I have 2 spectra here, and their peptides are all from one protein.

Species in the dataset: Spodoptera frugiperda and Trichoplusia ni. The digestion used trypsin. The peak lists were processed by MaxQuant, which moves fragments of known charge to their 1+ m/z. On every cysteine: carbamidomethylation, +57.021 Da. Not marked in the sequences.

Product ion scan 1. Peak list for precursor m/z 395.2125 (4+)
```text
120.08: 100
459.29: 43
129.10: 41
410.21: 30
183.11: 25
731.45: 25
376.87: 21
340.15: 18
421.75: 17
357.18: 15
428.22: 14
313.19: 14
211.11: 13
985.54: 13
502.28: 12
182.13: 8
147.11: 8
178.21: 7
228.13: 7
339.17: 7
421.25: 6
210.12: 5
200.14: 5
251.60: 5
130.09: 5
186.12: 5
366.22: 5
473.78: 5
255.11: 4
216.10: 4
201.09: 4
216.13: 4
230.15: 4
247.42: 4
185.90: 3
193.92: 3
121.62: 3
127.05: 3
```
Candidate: QVEAFGSQSGKPSKK (confidence 0.99)
Ion assignments: 147.11 -> y1, 459.29 -> y4, 230.15 -> y4 2+, 731.45 -> y7, 366.22 -> y7 2+, 473.78 -> y9 2+, 502.28 -> y10 2+, 228.13 -> b2, 357.18 -> b3, 428.22 -> b4, 129.10 -> y1-H2O, 130.09 -> y1-NH3, 421.25 -> y8-H2O 2+, 421.75 -> y8-NH3 2+, 985.54 -> y10-H2O, 210.12 -> b2-H2O, 211.11 -> b2-NH3, 339.17 -> b3-H2O, 340.15 -> b3-NH3, 410.21 -> b4-H2O, 200.14 -> a2, 186.12 -> internal GK, 201.09 -> internal EA, 216.10 -> internal SQ, 216.13 -> internal SK, 313.19 -> internal KPS, 120.08 -> Imm-F

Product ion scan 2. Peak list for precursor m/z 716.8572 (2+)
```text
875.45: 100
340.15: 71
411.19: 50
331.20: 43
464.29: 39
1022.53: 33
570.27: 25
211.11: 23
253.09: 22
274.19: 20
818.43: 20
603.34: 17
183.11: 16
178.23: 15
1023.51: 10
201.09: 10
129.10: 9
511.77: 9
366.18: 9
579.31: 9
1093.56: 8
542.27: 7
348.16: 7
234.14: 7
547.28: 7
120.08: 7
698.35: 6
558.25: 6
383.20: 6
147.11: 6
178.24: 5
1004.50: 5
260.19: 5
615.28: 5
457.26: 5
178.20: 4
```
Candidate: [-17.0265]-QVEAFGSQSGKPSK (confidence 0.99)
Ion assignments: 147.11 -> y1, 234.14 -> y2, 331.20 -> y3, 603.34 -> y6, 818.43 -> y8, 875.45 -> y9, 1022.53 -> y10, 511.77 -> y10 2+, 1093.56 -> y11, 547.28 -> y11 2+, 211.11 -> b2, 340.15 -> b3, 411.19 -> b4, 558.25 -> b5, 615.28 -> b6, 129.10 -> y1-H2O, 1004.50 -> y10-H2O, 183.11 -> a2, 201.09 -> internal EA, 120.08 -> Imm-F

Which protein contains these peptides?
Peptidyl-prolyl cis-trans isomerase (LOC113500627, A0A7E5WAQ5, Trichoplusia ni).

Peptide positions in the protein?
QVEAFGSQSGKPSK (141-154), QVEAFGSQSGKPSKK (141-155).

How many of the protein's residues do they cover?
9%, that is 15 of 165 residues.